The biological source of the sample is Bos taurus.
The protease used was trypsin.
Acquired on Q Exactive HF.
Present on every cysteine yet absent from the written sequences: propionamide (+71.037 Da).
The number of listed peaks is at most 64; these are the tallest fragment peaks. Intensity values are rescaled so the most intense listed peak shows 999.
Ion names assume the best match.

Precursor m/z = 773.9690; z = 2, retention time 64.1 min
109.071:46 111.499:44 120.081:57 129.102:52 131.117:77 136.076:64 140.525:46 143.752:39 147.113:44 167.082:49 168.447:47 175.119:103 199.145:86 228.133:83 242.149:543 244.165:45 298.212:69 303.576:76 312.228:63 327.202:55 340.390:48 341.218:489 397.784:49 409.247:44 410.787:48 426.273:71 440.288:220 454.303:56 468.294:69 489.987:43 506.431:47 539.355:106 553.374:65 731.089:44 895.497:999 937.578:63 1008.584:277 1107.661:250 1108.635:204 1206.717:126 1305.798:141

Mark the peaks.
y1 +R at 175.119 | y4 +PPV at 468.294 | y9 at 895.497 | y10 +L at 1008.584 | y11 +V at 1107.661 | y12 +V at 1206.717 | y13 +V at 1305.798 | b2 +IQ at 242.149 | b3 +V at 341.218 | b4 +V at 440.288 | b5 +V at 539.355 | internal VV at 199.145 | internal QV at 228.133 | internal VVV at 298.212 | internal VVL at 312.228 | internal QVV at 327.202 | internal QVVV at 426.273

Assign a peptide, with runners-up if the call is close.
IQVVVLPGATTPPVR, confident

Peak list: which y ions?
y1, y4, y9, y10, y11, y12 and y13.

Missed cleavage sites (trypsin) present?
No site was missed.

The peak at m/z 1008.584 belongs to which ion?
mz=1008.584; ion=y10; description=the last 10 residues (LPGATTPPVR), charge 1+

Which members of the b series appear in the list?
b2, b3, b4 and b5.